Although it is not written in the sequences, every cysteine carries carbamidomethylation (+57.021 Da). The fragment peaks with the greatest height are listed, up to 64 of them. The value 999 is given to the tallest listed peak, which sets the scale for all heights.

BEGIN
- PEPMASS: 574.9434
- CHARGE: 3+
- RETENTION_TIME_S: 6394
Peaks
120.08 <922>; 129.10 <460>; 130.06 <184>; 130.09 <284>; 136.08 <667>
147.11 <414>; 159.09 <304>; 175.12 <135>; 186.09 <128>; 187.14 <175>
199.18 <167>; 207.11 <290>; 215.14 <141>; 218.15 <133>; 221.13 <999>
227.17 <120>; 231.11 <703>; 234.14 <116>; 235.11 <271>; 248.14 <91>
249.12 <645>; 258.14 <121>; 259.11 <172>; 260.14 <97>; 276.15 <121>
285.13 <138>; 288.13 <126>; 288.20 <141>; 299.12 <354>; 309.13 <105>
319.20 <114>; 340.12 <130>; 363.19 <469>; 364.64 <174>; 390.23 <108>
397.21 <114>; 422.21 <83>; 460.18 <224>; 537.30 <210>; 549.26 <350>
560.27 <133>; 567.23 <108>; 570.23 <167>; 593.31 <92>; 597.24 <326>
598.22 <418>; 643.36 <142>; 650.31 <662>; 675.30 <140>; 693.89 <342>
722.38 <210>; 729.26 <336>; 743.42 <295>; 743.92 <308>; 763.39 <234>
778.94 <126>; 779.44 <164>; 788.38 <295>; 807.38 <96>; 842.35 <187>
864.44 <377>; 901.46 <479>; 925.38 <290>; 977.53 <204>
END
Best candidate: QFSDHMLTITWSEK
Estimated confidence: 99%
Also possible: none
Modifications: none; Theoretical neutral mass: 1721.8083 Da; Precursor error: +0.0 ppm; Cleavages seen: 8 of 13; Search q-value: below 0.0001; Taxon: Sparus aurata; Observed mass: 1721.808 Da; Order not shown by the fragments: Q1-M6
Ion assignments: 120.08 imm(F); 129.10 y1-H2O; 130.09 y1-NH3; 147.11 y1; 159.09 imm(W); 187.14 LT-CO internal; 207.11 FS-CO internal; 215.14 LT internal; 235.11 FS internal; 248.14 a2; 258.14 y2-H2O; 259.11 b2-NH3; 260.14 TW-CO internal; 276.15 y2; 288.13 TW internal; 299.12 b5-H2O(2+); 340.12 SDH internal; 363.19 y3; 364.64 b6-H2O(2+); 460.18 b4-H2O; 549.26 y4; 597.24 b5-H2O; 598.22 b5-NH3; 650.31 y5; 729.26 b6-NH3; 763.39 y6; 842.35 b7-NH3; 864.44 y7; 977.53 y8

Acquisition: This one is from Sparus aurata. Experimental condition: material: skin mucus; treatment: hypoxia. The peptides come from proteins digested with trypsin. Run on Q Exactive.